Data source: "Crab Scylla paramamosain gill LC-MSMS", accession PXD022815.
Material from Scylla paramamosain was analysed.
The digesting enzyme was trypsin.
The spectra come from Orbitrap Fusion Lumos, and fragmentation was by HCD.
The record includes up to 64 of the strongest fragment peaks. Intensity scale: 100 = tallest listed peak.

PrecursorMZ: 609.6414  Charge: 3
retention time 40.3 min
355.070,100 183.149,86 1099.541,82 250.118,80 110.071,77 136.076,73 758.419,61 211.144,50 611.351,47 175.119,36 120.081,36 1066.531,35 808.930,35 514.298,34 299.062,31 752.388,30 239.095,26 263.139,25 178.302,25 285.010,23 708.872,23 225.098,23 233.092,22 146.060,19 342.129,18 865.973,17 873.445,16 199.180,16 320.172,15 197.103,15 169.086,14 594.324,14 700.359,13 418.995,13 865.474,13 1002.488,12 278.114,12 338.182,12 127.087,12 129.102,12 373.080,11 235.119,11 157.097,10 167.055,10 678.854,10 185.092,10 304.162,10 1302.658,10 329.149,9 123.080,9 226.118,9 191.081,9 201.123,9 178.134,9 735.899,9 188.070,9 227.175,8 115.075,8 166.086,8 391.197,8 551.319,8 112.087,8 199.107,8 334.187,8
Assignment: NYILSHPEDFPPIER
Assignment confidence: 99%
Other contenders: nothing close
Chemical formula: C84H123N21O25; Calculated monoisotopic mass: 1825.8999 Da; Error: +1.4 ppm; Explained intensity: 43%; Source protein: NADH dehydrogenase [ubiquinone] 1 subunit C2 (O3P69_017206, A0AAW0TZ57); Location: 93-107; Protein's organism: Scylla paramamosain; Termini: one end was not made by the enzyme
Ion assignments: 110.071 is Imm-H | 112.087 is Imm-R-NH3 | 120.081 is Imm-F | 136.076 is Imm-Y | 175.119 is y1+ | 250.118 is a2+ | 278.114 is b2+ | 304.162 is y2+ | 320.172 is internal LSH-H2O | 338.182 is internal LSH | 342.129 is internal PED | 391.197 is b3+ | 514.298 is y4+ | 594.324 is y5-NH3+ | 611.351 is y5+ | 758.419 is y6+ | 873.445 is y7+ | 1002.488 is y8+ | 1099.541 is y9+